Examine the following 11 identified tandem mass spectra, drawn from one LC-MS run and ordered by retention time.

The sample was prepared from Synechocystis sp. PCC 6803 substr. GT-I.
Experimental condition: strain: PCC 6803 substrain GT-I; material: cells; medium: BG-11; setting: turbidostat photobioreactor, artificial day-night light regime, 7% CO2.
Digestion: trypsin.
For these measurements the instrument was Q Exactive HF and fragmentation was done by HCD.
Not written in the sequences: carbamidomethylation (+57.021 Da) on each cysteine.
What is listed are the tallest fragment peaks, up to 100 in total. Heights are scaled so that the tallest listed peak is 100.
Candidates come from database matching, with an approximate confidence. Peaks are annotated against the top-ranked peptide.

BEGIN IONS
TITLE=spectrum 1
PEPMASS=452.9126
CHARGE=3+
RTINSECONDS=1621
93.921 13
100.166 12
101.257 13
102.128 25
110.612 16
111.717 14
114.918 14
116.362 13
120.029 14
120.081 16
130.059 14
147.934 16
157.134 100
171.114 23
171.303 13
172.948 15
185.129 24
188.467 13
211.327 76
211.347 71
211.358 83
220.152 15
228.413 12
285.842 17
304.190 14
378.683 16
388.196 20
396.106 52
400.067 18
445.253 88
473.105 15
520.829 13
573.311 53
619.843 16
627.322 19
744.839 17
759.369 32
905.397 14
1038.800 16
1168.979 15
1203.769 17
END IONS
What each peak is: 157.134 = a2, 185.129 = b2, 445.253 = y4, 573.311 = y5, 627.322 = y6-NH3, 759.369 = y7
Peptide call: ALVAATADAQAQAR - 90%

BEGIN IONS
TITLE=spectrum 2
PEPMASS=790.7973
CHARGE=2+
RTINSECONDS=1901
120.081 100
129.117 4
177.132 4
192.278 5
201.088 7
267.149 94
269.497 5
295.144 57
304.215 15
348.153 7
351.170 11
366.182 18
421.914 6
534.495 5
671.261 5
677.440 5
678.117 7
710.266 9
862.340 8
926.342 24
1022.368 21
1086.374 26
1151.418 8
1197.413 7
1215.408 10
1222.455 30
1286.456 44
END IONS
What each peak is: 120.081 = immonium F, 201.088 = int AE, 267.149 = a2, 295.144 = b2, 351.170 = y3, 366.182 = b3, 710.266 = y6, 862.340 = y8-CH4SO, 926.342 = y8, 1086.374 = y9, 1151.418 = y10-CH4SO, 1197.413 = y10-H2O, 1215.408 = y10, 1222.455 = y11-CH4SO, 1286.456 = y11
Peptide call: FFAECSEDEDGM[+15.9949]K - 99%

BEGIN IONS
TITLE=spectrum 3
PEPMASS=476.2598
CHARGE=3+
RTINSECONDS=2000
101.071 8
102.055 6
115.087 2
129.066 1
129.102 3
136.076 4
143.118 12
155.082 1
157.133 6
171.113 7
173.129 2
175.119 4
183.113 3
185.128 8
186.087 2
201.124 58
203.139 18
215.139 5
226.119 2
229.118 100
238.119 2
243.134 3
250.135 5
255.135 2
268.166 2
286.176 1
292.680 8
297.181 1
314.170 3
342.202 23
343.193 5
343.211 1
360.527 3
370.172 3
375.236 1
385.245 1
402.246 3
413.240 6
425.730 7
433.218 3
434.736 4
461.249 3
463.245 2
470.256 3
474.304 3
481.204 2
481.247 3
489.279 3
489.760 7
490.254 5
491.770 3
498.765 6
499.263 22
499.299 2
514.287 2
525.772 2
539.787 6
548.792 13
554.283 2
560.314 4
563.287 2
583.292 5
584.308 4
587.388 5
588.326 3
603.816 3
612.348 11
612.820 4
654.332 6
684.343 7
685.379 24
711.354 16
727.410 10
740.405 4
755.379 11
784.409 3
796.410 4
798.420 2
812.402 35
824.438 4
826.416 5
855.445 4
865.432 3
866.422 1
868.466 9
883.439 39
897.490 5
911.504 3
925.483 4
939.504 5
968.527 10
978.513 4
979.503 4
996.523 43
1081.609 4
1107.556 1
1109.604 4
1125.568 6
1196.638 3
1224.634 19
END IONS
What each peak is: 101.071 = int AG-CO, 102.055 = immonium E, 129.066 = int AG, 143.118 = int GL-CO, 155.082 = int PG, 171.113 = int GL, 185.128 = y2-H2O, 186.087 = int NA, 201.124 = a2, 203.139 = y2, 215.139 = int EL-CO, 229.118 = b2, 243.134 = int EL, 268.166 = int LAT-H2O, 286.176 = int LAT, 314.170 = int ELA, 342.202 = b3, 370.172 = int PGTN, 385.245 = a4, 413.240 = b4, 470.256 = prec-H2O(3+), 491.770 = b10(2+), 498.765 = y11-H2O(2+), 514.287 = b5, 539.787 = b11-H2O(2+), 548.792 = b11(2+), 584.308 = b12(2+), 603.816 = b13-H2O(2+), 612.820 = b13(2+), 727.410 = b7, 996.523 = y11-H2O, 1196.638 = a13, 1224.634 = b13
Peptide call: VELATGRPGTNAGLA - 99%

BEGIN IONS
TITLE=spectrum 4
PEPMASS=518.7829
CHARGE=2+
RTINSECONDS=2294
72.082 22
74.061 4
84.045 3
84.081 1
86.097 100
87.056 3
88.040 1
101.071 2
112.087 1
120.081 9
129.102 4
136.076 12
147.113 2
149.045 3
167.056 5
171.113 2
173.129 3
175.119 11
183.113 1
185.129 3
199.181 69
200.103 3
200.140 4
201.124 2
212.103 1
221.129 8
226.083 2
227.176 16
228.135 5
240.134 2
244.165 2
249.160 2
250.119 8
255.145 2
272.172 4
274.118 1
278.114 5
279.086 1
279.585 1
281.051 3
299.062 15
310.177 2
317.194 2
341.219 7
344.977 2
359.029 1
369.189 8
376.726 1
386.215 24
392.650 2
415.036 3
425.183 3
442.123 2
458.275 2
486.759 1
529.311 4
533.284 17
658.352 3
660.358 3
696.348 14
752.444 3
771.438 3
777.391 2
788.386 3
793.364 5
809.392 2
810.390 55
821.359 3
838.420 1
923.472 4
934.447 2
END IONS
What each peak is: 86.097 = immonium L/I, 87.056 = immonium N, 112.087 = immonium R-NH3, 120.081 = immonium F, 136.076 = immonium Y, 175.119 = y1, 199.181 = a2, 200.140 = int IN-CO, 212.103 = int PN, 227.176 = b2, 228.135 = int IN, 250.119 = int NY-CO, 278.114 = int NY, 341.219 = b3, 369.189 = y3-NH3, 386.215 = y3, 425.183 = int NYF, 533.284 = y4, 696.348 = y5, 793.364 = y6-NH3, 810.390 = y6, 923.472 = y7
Peptide call: LINYFPNR - 98%

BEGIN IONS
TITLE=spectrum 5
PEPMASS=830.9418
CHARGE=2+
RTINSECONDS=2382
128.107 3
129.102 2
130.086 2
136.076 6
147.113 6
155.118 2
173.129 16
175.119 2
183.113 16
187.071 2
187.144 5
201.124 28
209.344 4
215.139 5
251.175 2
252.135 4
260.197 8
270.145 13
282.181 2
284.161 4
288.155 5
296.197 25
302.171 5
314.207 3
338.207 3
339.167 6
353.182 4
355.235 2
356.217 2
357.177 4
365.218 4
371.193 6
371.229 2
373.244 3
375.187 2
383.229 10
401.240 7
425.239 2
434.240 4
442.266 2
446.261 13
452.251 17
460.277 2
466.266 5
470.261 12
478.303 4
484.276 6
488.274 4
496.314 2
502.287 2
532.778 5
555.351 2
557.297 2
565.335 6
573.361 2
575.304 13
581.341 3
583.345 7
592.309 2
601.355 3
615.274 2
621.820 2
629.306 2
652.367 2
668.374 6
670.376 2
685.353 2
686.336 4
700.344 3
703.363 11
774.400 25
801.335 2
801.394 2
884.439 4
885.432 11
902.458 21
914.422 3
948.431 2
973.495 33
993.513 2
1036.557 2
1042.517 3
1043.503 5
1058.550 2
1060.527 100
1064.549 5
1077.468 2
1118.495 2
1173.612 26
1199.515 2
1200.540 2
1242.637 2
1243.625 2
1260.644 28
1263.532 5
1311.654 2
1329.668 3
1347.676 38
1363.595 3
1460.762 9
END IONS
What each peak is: 129.102 = y1-H2O, 130.086 = y1-NH3, 147.113 = y1, 173.129 = a2, 183.113 = b2-H2O, 187.071 = int EG, 187.144 = int TL-CO, 201.124 = b2, 215.139 = int TL, 260.197 = y2, 270.145 = int LSS-H2O, 284.161 = int TLS-H2O, 288.155 = int LSS, 296.197 = b3-H2O, 302.171 = int TLS, 314.207 = b3, 371.229 = y3-H2O, 373.244 = a4, 375.187 = int SSIS, 383.229 = b4-H2O, 401.240 = b4, 446.261 = y4, 460.277 = a5, 470.261 = b5-H2O, 488.274 = b5, 557.297 = y5-H2O, 573.361 = a6, 575.304 = y5, 583.345 = b6-H2O, 601.355 = b6, 621.820 = y12-H2O(2+), 670.376 = b7-H2O, 685.353 = y6-H2O, 686.336 = y6-NH3, 703.363 = y6, 774.400 = y7, 884.439 = y8-H2O, 885.432 = y8-NH3, 902.458 = y8, 973.495 = y9, 1042.517 = y10-H2O, 1043.503 = y10-NH3, 1060.527 = y10, 1173.612 = y11, 1242.637 = y12-H2O, 1243.625 = y12-NH3, 1260.644 = y12, 1329.668 = y13-H2O, 1347.676 = y13, 1460.762 = y14
Peptide call: VTLSSISAQAQEGELK - 99%

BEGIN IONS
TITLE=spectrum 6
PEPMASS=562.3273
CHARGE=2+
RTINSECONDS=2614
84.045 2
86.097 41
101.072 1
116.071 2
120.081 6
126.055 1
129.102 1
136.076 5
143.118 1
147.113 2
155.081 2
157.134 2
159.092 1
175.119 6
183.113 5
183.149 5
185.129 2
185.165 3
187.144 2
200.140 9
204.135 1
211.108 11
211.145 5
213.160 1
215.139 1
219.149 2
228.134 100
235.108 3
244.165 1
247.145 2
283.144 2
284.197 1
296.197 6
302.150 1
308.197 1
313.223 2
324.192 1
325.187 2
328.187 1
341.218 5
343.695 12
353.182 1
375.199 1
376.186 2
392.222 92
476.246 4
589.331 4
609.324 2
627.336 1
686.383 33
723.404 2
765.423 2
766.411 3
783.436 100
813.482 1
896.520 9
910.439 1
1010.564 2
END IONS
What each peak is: 84.045 = immonium E-H2O, 86.097 = immonium L/I, 175.119 = y1, 183.149 = int IP-CO, 187.144 = int LT-CO, 200.140 = a2, 211.108 = b2-NH3, 211.145 = int IP, 215.139 = int LT, 228.134 = b2, 308.197 = int IPP, 313.223 = a3, 324.192 = b3-NH3, 325.187 = int NIP, 341.218 = b3, 343.695 = y6(2+), 375.199 = y3, 392.222 = y7(2+), 476.246 = y4, 589.331 = y5, 609.324 = int PPLTAE, 686.383 = y6, 765.423 = y7-H2O, 766.411 = y7-NH3, 783.436 = y7, 896.520 = y8, 1010.564 = y9
Peptide call: LNIPPLTAER - 99%

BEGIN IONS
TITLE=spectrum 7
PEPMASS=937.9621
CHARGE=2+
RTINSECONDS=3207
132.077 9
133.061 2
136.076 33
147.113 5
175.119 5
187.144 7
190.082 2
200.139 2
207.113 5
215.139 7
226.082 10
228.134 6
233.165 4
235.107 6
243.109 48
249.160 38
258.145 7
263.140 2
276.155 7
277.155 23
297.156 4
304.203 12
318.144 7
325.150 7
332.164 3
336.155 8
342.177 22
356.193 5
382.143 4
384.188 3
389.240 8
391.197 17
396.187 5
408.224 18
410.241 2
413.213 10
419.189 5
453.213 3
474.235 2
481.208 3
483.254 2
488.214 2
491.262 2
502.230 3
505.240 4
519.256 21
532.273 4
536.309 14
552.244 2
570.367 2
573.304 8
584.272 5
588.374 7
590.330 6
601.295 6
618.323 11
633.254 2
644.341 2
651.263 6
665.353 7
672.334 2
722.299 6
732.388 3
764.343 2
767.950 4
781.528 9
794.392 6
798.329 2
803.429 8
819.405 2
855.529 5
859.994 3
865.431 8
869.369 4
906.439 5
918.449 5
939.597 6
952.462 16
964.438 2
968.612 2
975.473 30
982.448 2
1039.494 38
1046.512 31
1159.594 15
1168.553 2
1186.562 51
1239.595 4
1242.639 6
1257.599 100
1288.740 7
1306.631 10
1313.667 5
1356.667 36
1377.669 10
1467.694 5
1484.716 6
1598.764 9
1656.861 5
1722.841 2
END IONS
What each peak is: 136.076 = immonium Y, 147.113 = y1, 200.139 = int IN-CO, 207.113 = int FS-CO, 228.134 = int IN, 235.107 = int FS, 243.109 = int NQ, 249.160 = a2, 258.145 = y2-H2O, 276.155 = y2, 277.155 = b2, 342.177 = int NQV, 356.193 = int INQ, 389.240 = y3, 391.197 = b3, 413.213 = int NQVA, 491.262 = a4, 502.230 = b4-NH3, 519.256 = b4, 536.309 = y4, 590.330 = a5, 601.295 = b5-NH3, 618.323 = b5, 665.353 = y5, 672.334 = b6-NH3, 794.392 = y6, 819.405 = b7-NH3, 865.431 = y7, 906.439 = b8-NH3, 952.462 = y8, 1039.494 = y9, 1168.553 = y10-H2O, 1186.562 = y10, 1239.595 = y11-H2O, 1257.599 = y11, 1356.667 = y12, 1467.694 = y13-NH3, 1484.716 = y13, 1598.764 = y14
Peptide call: YINQVAFSSAEEFIEK - 99%

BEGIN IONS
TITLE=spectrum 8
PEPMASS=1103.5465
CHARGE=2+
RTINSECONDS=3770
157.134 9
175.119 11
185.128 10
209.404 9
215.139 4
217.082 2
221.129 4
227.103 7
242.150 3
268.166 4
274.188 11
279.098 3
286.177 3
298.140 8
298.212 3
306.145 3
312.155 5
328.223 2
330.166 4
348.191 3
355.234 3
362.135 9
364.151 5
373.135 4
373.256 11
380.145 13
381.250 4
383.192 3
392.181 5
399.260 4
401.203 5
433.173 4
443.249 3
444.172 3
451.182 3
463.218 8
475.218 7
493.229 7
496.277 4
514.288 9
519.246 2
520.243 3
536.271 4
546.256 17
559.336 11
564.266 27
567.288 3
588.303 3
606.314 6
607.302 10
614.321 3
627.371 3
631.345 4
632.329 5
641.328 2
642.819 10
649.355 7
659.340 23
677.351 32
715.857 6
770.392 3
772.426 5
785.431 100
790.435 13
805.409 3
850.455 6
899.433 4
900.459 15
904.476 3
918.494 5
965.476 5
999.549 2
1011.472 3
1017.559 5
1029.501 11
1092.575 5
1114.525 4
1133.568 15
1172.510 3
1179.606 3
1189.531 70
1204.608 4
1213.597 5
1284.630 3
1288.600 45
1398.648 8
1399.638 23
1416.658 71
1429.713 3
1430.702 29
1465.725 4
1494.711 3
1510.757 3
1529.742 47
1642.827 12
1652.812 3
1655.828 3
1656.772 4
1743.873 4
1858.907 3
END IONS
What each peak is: 157.134 = a2, 175.119 = y1, 185.128 = b2, 215.139 = int TL, 217.082 = int DT, 227.103 = int PE, 242.150 = int IQ, 274.188 = y2, 279.098 = int YD, 312.155 = int DTL-H2O, 328.223 = int TLI, 330.166 = int DTL, 348.191 = b3, 355.234 = int LIQ, 362.135 = int YDT-H2O, 373.256 = y3, 380.145 = int YDT, 392.181 = int IYD, 443.249 = int DTLI, 463.218 = b4, 493.229 = int IYDT, 536.271 = a5, 546.256 = b5-H2O, 559.336 = y4, 564.266 = b5, 649.355 = a6, 659.340 = b6-H2O, 677.351 = b6, 772.426 = b7-H2O, 785.431 = y6, 790.435 = b7, 900.459 = y7, 918.494 = b8, 999.549 = b9-H2O, 1017.559 = b9, 1029.501 = y8, 1172.510 = y9-NH3, 1189.531 = y9, 1288.600 = y10, 1398.648 = y11-H2O, 1399.638 = y11-NH3, 1416.658 = y11, 1529.742 = y12, 1642.827 = y13, 1743.873 = y14, 1858.907 = y15
Peptide call: AIYDTLIQVCEDPEWVVR - 99%

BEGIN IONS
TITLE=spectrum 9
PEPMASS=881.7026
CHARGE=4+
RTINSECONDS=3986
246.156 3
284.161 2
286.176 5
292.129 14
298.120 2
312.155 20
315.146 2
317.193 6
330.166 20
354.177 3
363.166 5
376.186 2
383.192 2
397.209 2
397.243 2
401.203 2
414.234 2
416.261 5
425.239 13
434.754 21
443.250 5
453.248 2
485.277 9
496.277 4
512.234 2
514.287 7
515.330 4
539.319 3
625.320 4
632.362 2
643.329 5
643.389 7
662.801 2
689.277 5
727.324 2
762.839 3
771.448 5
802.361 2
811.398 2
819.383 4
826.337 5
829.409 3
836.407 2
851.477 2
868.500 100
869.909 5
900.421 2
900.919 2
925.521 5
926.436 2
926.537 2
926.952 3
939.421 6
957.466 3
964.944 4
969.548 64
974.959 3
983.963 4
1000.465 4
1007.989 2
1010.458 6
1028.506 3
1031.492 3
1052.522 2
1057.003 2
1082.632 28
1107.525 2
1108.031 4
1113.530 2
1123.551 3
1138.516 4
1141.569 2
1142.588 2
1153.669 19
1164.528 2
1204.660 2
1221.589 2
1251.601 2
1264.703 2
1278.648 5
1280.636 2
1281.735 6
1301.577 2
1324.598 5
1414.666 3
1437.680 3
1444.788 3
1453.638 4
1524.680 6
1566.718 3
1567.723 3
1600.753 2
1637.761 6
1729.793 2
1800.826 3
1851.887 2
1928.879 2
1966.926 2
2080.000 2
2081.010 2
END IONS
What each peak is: 246.156 = y2, 286.176 = int TLA, 292.129 = int YQ, 312.155 = b3-H2O, 315.146 = int WQ, 317.193 = y3, 330.166 = b3, 354.177 = int PQQ, 363.166 = int YQA, 414.234 = int QAIT, 416.261 = y4, 425.239 = b4-H2O, 434.754 = y8(2+), 443.250 = b4, 453.248 = int PQQV, 485.277 = y9(2+), 496.277 = b5-H2O, 514.287 = b5, 515.330 = y5, 625.320 = b6-H2O, 632.362 = y12-H2O(2+), 643.329 = b6, 643.389 = y6, 689.277 = int PAFEED, 771.448 = y7, 811.398 = b7-H2O, 829.409 = b7, 851.477 = y8-NH3, 868.500 = y8, 957.466 = b8, 969.548 = y9, 974.959 = b17-H2O(2+), 983.963 = b17(2+), 1028.506 = b9, 1031.492 = b18-H2O(2+), 1082.632 = y10, 1113.530 = b19-NH3(2+), 1153.669 = y11, 1221.589 = b21(2+), 1264.703 = y12-NH3, 1278.648 = b11, 1281.735 = y12, 1444.788 = y13, 1851.887 = b16, 1966.926 = b17, 2080.000 = b18, 2081.010 = b18 isotope
Peptide call: DLTLAEWQALHPAFEEDIYQAITPQQVVAAR - 99%

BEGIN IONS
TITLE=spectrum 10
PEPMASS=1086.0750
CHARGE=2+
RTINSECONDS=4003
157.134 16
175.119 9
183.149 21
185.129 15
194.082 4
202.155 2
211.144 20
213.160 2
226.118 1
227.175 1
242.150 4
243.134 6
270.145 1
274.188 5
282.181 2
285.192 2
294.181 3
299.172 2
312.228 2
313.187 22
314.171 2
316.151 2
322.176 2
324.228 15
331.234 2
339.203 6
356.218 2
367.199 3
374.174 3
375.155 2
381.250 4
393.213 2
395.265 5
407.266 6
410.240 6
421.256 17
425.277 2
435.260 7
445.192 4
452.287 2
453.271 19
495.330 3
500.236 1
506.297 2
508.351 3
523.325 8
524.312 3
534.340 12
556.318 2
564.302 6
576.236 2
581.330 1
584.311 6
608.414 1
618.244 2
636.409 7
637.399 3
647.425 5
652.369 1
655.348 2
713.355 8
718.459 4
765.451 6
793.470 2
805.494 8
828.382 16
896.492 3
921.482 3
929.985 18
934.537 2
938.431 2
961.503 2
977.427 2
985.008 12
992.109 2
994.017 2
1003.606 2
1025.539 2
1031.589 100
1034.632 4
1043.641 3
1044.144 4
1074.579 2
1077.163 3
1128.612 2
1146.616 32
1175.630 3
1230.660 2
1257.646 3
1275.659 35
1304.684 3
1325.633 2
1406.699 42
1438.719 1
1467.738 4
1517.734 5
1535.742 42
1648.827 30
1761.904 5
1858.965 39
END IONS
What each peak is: 157.134 = a2, 175.119 = y1, 183.149 = int PI-CO, 185.129 = b2, 211.144 = int PI, 226.118 = int QP, 227.175 = int IL, 242.150 = int LQ, 243.134 = int LE, 274.188 = y2, 285.192 = a3, 313.187 = b3, 324.228 = int PIL, 339.203 = int LQP, 356.218 = int ILE, 374.174 = int LEM, 393.213 = b4-NH3, 410.240 = b4, 421.256 = y3, 452.287 = int LQPI, 453.271 = int PILE, 495.330 = a5, 506.297 = b5-NH3, 523.325 = b5, 534.340 = y4, 584.311 = int PILEM, 608.414 = a6, 636.409 = b6, 647.425 = y5, 713.355 = int PILEME, 718.459 = y6, 765.451 = b7, 805.494 = y7, 896.492 = b8, 929.985 = y16(2+), 934.537 = y8, 985.008 = y17-H2O(2+), 994.017 = y17(2+), 1025.539 = b9, 1031.589 = y9, 1128.612 = y10-H2O, 1146.616 = y10, 1257.646 = y11-H2O, 1275.659 = y11, 1406.699 = y12, 1517.734 = y13-H2O, 1535.742 = y13, 1648.827 = y14, 1761.904 = y15, 1858.965 = y16
Peptide call: ALQPILEMEDPESAIIFVR - 99%

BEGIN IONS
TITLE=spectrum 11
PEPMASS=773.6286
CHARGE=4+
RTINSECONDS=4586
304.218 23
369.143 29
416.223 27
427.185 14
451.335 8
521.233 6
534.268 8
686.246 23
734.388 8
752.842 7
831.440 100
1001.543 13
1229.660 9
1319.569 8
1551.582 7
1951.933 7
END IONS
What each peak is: 416.223 = y7(2+), 521.233 = b6, 534.268 = y4, 734.388 = y6, 831.440 = y7, 1001.543 = y9, 1229.660 = y11, 1319.569 = b13
Peptide call: GTSFGAPCAQENVLAEMVIDAVPSIEMVR - 90%